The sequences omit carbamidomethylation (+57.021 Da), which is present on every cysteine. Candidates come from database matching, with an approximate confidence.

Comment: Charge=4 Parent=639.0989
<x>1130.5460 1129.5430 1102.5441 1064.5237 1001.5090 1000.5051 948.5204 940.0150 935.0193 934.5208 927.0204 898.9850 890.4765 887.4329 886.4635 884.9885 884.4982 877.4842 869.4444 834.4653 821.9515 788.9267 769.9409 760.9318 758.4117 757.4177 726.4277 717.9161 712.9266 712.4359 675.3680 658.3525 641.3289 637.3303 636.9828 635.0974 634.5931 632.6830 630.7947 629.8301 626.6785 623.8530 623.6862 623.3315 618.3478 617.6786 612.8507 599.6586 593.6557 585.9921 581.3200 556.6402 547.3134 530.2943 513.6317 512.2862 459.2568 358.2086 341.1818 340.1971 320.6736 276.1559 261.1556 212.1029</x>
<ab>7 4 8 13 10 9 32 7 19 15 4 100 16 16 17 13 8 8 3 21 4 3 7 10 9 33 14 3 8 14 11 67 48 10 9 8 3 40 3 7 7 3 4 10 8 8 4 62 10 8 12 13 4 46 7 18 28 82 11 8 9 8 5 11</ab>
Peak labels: y2 +NK (261.1556), y3 +P (358.2086), y4 +T (459.2568), y5 +A (530.2943), y6 +Q (658.3525), y7 +V (757.4177), y8 +E (886.4635), y10 +SE (1102.5441), b7 (884.4982), b12^2 (726.4277), b13^2 +S (769.9409), b13^3 (513.6317), b14^2 +E (834.4653), b14^3 (556.6402), b15^2 +E (898.9850), b15^3 (599.6586), b16^2 +V (948.5204), b16^3 (632.6830), b17^3 +Q (675.3680), y3-18 (340.1971), y3-17 (341.1818), y5-18 (512.2862), y6-17 (641.3289), y6-18^2 (320.6736), y8-17 (869.4444), b12-17^2 (717.9161), b13-18^2 (760.9318), b15-17^2 (890.4765), b16-17^2 (940.0150), precursor-18^4 (634.5931), int. PN (212.1029)
Rank 1: [Carbamyl]-IQSRKVERKPSVSEEVQATPNK
Assignment confidence: 0.90
PTMs: carbamylation on the N-terminus | Elemental formula: C107H185N35O37 | Bond coverage: 10 of 21 | From protein: G patch domain-containing protein 8 (GPATCH8, Q9UKJ3) | Protein's organism: Homo sapiens | Neutral mass: 2552.366 Da

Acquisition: The biological material was derived from Homo sapiens. Sample details: strain: U2OS; treatment: untreated; time: 0 h; extract: His10-SUMO-2 conjugate purification (denaturing). Protein digestion was performed with trypsin. MS/MS fragmentation: HCD.